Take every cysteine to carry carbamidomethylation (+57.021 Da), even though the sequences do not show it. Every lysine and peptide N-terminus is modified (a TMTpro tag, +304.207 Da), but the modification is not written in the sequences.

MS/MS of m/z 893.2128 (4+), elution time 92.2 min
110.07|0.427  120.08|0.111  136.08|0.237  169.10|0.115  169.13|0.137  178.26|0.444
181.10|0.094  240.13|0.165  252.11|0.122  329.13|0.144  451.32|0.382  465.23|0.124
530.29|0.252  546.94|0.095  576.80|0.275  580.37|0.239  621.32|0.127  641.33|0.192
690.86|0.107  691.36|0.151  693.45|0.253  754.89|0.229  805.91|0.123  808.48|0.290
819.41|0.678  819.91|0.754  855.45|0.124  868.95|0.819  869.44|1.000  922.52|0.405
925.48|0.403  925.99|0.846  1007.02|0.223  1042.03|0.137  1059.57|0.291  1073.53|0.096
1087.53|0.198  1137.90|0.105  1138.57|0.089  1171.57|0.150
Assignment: NSDRLFDEVQEVIYCPAAVHNDLEK, probability 0.99
Precursor mass error: +2.9 ppm
From protein: Secernin-3 (Scrn3, Q3TMH2)
Measured neutral mass: 3568.822 Da
Fragment ions: 451.32: y1; 580.37: y2; 693.45: y3; 808.48: y4; 922.52: y5; 1059.57: y6; 530.29: y6²⁺; 621.32: b3; 576.80: b7²⁺; 641.33: b8²⁺; 690.86: b9²⁺; 754.89: b10²⁺; 819.41: b11²⁺; 868.95: b12²⁺; 925.48: b13²⁺; 1007.02: b14²⁺; 169.10: internal PA; 240.13: internal PAA; 252.11: internal HN; 329.13: internal CPA; 110.07: Imm-H; 120.08: Imm-F; 136.08: Imm-Y; 691.36: b9²⁺ 13C; 819.91: b11²⁺ 13C; 869.44: b12²⁺ 13C; 925.99: b13²⁺ 13C

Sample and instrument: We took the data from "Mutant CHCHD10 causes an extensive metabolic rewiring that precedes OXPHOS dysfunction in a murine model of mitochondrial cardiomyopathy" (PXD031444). The sample analysed here came from Mus musculus. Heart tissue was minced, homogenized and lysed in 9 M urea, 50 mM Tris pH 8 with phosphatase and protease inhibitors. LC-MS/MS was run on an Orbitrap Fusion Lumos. The sample: material: heart. Protease: trypsin. Measured on Orbitrap Fusion Lumos (HCD).